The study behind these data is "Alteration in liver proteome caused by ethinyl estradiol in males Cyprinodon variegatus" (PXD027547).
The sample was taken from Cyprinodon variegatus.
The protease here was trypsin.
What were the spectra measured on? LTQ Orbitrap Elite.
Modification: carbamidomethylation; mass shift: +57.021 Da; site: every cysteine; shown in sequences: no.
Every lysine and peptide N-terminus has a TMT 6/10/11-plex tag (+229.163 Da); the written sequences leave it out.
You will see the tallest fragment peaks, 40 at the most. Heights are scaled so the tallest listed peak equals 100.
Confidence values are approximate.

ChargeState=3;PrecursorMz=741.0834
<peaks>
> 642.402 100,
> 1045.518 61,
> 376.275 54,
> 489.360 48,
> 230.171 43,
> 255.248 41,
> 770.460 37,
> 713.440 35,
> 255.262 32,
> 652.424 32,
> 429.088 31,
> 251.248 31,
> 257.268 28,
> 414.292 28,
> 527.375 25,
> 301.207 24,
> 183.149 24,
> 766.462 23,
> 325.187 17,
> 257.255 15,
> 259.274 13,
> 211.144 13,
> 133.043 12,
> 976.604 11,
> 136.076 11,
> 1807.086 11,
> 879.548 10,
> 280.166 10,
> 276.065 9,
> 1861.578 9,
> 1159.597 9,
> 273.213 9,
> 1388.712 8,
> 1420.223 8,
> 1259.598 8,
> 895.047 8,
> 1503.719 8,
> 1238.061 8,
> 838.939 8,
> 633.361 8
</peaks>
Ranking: {"ALLDAGCDLSPLNYIK": "99%"}
Mods: only the fixed ones | Molecular formula: C94[13C]8H167N21[15N]2O29S | Theoretical neutral mass: 2220.2230 Da | Precursor error: +2.4 ppm | Share of listed intensity explained: 68% | Bonds covered: 13 of 15 | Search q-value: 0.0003 | Taxon: Cyprinodon variegatus
Assigned peaks: 133.04 -> imm(C(cam)), 136.08 -> imm(Y), 183.15 -> int(PL-28), 211.14 -> int(PL), 230.17 -> tag ion, 273.21 -> a1, 276.07 -> int(CD), 301.21 -> b1, 325.19 -> int(PLN), 376.28 -> y1, 414.29 -> b2, 489.36 -> y2, 527.38 -> b3, 642.40 -> b4, 652.42 -> y3, 713.44 -> b5, 766.46 -> y4, 770.46 -> b6, 879.55 -> y5, 976.60 -> y6, 1045.52 -> b8